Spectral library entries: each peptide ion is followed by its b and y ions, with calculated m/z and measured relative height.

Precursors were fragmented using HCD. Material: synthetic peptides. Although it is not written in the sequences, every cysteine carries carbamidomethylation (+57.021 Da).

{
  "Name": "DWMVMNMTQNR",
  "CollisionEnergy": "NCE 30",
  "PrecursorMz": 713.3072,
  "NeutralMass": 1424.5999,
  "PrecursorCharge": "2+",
  "peaks": [[175.119, 5.0, "y1"], [289.162, 5.0, "y2"], [302.114, 100.0, "b2"], [417.220, 6.0, "y3"], [433.154, 47.0, "b3"], [518.268, 20.0, "y4"], [532.222, 11.0, "b4"], [649.309, 14.0, "y5"], [663.263, 2.0, "b5"], [763.352, 43.0, "y6"], [894.392, 93.0, "y7"], [908.346, 2.0, "b7"], [993.460, 55.0, "y8"], [1124.501, 32.0, "y9"]]
}

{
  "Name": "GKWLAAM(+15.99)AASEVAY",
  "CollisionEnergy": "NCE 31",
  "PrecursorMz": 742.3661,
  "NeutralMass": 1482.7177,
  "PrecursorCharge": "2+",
  "peaks": [[182.081, 100.0, "y1"], [186.124, 20.0, "b2"], [253.118, 76.0, "y2"], [352.187, 4.0, "y3"], [372.203, 6.0, "b3"], [387.702, 2.0, "b7++"], [423.221, 6.0, "b8++"], [458.739, 6.0, "b9++"], [485.287, 14.0, "b4"], [502.255, 5.0, "b10++"], [556.324, 17.0, "b5"], [566.776, 10.0, "b11++"], [616.311, 5.0, "b12++"], [627.361, 16.0, "b6"], [774.397, 10.0, "b7"], [845.434, 12.0, "b8"], [916.471, 17.0, "b9"], [1003.503, 11.0, "b10"], [1132.546, 37.0, "b11"], [1231.614, 16.0, "b12"], [1302.651, 6.0, "b13"]]
}

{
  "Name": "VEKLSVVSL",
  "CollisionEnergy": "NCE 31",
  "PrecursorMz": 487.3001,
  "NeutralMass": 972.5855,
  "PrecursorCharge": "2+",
  "peaks": [[132.102, 43.0, "y1"], [219.134, 100.0, "y2"], [229.118, 9.0, "b2"], [318.202, 4.0, "y3"], [357.213, 5.0, "b3"], [421.753, 2.0, "b8++"], [470.297, 9.0, "b4"], [557.329, 10.0, "b5"], [656.398, 31.0, "b6"], [745.482, 15.0, "y7"], [755.466, 14.0, "b7"], [842.498, 5.0, "b8"], [874.524, 9.0, "y8"]]
}

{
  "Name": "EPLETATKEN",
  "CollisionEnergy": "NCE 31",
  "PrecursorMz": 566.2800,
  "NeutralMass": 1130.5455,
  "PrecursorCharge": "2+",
  "peaks": [[133.061, 67.0, "y1"], [262.103, 8.0, "y2"], [390.198, 31.0, "y3"], [491.246, 48.0, "y4"], [501.759, 21.0, "y9++"], [562.283, 65.0, "y5"], [663.331, 100.0, "y6"], [792.373, 39.0, "y7"], [905.457, 24.0, "y8"], [999.499, 7.0, "b9"]]
}

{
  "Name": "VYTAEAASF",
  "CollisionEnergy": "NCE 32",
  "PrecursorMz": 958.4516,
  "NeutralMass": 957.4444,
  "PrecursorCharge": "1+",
  "peaks": [[166.086, 12.5, "y1"], [253.118, 49.0, "y2"], [263.139, 100.0, "b2"], [364.187, 100.0, "b3"], [435.224, 39.6, "b4"], [564.266, 50.0, "b5"], [635.304, 63.5, "b6"], [706.341, 21.9, "b7"]]
}

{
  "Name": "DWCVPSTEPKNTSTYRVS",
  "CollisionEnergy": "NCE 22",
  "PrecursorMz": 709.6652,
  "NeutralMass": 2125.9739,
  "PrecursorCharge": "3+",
  "peaks": [[106.050, 2.0, "y1"], [302.114, 19.0, "b2"], [462.144, 19.0, "b3"], [561.213, 7.0, "b4"], [576.804, 3.0, "y10++"], [735.365, 2.0, "y13++"], [783.892, 100.0, "y14++"], [833.426, 24.0, "y15++"], [913.441, 41.0, "y16++"]]
}

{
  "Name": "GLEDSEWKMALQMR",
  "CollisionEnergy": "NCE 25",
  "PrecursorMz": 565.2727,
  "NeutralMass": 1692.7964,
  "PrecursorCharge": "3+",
  "peaks": [[171.113, 19.0, "b2"], [175.119, 3.0, "y1"], [300.155, 2.0, "b3"], [434.218, 6.0, "y3"], [439.241, 2.0, "y7++"], [532.281, 12.0, "y8++"], [547.302, 8.0, "y4"], [596.802, 2.0, "y9++"], [618.339, 6.0, "y5"], [640.318, 10.0, "y10++"], [697.831, 33.0, "y11++"], [749.380, 8.0, "y6"], [762.353, 100.0, "y12++"], [877.475, 3.0, "y7"]]
}

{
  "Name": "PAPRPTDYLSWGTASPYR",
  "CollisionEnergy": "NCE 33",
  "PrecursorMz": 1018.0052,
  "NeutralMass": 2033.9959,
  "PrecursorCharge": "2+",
  "peaks": [[169.097, 8.0, "b2"], [175.119, 24.0, "y1"], [422.251, 33.0, "b4"], [435.235, 13.0, "y3"], [522.267, 7.0, "y4"], [593.304, 5.0, "y5"], [694.352, 3.0, "y6"], [735.378, 100.0, "b7"], [751.373, 11.0, "y7"], [898.442, 2.0, "b8"], [933.960, 20.0, "y16++"], [937.453, 8.0, "y8"], [969.479, 3.0, "y17++"], [1011.526, 7.0, "b9"], [1024.485, 11.0, "y9"], [1098.558, 3.0, "b10"], [1137.569, 7.0, "y10"], [1300.632, 60.0, "y11"], [1600.775, 3.0, "b15"], [1613.759, 16.0, "y14"]]
}

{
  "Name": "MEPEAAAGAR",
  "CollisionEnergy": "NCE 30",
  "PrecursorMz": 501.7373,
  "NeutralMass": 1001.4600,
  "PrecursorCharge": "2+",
  "peaks": [[175.119, 2.0, "y1"], [261.090, 15.0, "b2"], [303.178, 4.0, "y3"], [371.696, 100.0, "y8++"], [374.215, 7.0, "y4"], [445.252, 9.0, "y5"], [516.289, 34.0, "y6"], [645.331, 18.0, "y7"], [742.384, 64.0, "y8"], [871.427, 2.0, "y9"]]
}

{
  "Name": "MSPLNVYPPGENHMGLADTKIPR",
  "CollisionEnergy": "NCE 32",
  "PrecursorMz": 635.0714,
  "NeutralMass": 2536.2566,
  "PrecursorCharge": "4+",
  "peaks": [[175.119, 4.0, "y1"], [219.080, 7.0, "b2"], [257.179, 3.0, "y4++"], [272.172, 14.0, "y2"], [307.703, 30.0, "y5++"], [365.216, 2.0, "y6++"], [385.256, 17.0, "y3"], [400.735, 2.0, "y7++"], [429.217, 2.0, "b4"], [485.788, 3.0, "y9++"], [513.351, 5.0, "y4"], [543.260, 4.0, "b5"], [545.947, 16.0, "y15+++"], [551.308, 5.0, "y10++"], [578.298, 100.0, "y16+++"], [614.398, 13.0, "y5"], [619.837, 5.0, "y11++"], [632.653, 10.0, "y17+++"], [642.328, 11.0, "b6"], [676.859, 5.0, "y12++"], [729.425, 8.0, "y6"], [741.380, 2.0, "y13++"], [769.891, 12.0, "y14++"], [788.389, 3.0, "b22+++"], [800.462, 8.0, "y7"], [818.417, 73.0, "y15++"], [866.944, 94.0, "y16++"], [948.475, 19.0, "y17++"], [970.568, 13.0, "y9"], [1055.031, 2.0, "y19++"], [1101.609, 3.0, "y10"], [1635.827, 2.0, "y15"]]
}

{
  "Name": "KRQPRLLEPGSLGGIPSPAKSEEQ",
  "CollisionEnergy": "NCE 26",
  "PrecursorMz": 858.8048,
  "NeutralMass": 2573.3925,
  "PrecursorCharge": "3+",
  "peaks": [[147.076, 10.0, "y1"], [276.119, 6.0, "y2"], [285.203, 3.0, "b2"], [333.712, 2.0, "b5++"], [405.162, 1.0, "y3"], [413.262, 2.0, "b3"], [446.796, 2.0, "b7++"], [486.735, 2.0, "y9++"], [492.194, 6.0, "y4"], [511.317, 31.0, "b8++"], [588.354, 1.0, "b10++"], [620.289, 11.0, "y5"], [631.870, 2.0, "b11++"], [666.416, 1.0, "b5"], [688.412, 5.0, "b12++"], [691.326, 2.0, "y6"], [716.923, 4.0, "b13++"], [745.434, 17.0, "b14++"], [777.394, 1.0, "y16++"], [801.976, 100.0, "b15++"], [875.411, 3.0, "y8"], [894.018, 34.0, "b17++"], [942.544, 1.0, "b18++"], [972.463, 27.0, "y9"], [978.063, 35.0, "b19++"], [1021.627, 2.0, "b8"], [1042.110, 22.0, "b20++"], [1081.576, 1.0, "y21++"], [1085.626, 2.0, "b21++"], [1150.148, 5.0, "b22++"], [1199.590, 2.0, "y12"], [1214.669, 3.0, "b23++"]]
}

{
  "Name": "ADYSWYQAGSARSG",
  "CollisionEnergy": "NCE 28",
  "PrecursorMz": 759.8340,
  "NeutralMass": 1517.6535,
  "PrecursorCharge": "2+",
  "peaks": [[187.071, 6.0, "b2"], [319.172, 8.0, "y3"], [350.135, 17.0, "b3"], [390.210, 11.0, "y4"], [437.167, 21.0, "b4"], [477.242, 11.0, "y5"], [534.263, 58.0, "y6"], [541.754, 2.0, "y10++"], [623.246, 11.0, "b5"], [733.359, 66.0, "y8"], [786.309, 4.0, "b6"], [896.422, 100.0, "y9"], [985.405, 5.0, "b8"], [1082.501, 33.0, "y10"], [1169.533, 20.0, "y11"]]
}

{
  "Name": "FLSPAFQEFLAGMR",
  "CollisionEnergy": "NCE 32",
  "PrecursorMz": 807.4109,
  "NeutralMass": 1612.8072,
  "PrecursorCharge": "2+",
  "peaks": [[175.119, 64.0, "y1"], [261.160, 85.0, "b2"], [306.159, 6.0, "y2"], [348.192, 24.0, "b3"], [363.181, 28.0, "y3"], [434.218, 39.0, "y4"], [445.245, 25.0, "b4"], [476.239, 4.0, "y8++"], [516.282, 21.0, "b5"], [547.302, 27.0, "y5"], [549.774, 6.0, "y9++"], [633.819, 80.0, "y11++"], [663.350, 7.0, "b6"], [677.335, 23.0, "y12++"], [694.370, 55.0, "y6"], [823.413, 73.0, "y7"], [951.472, 100.0, "y8"], [1067.520, 7.0, "b9"], [1098.540, 90.0, "y9"], [1169.577, 49.0, "y10"], [1266.630, 100.0, "y11"], [1353.662, 58.0, "y12"]]
}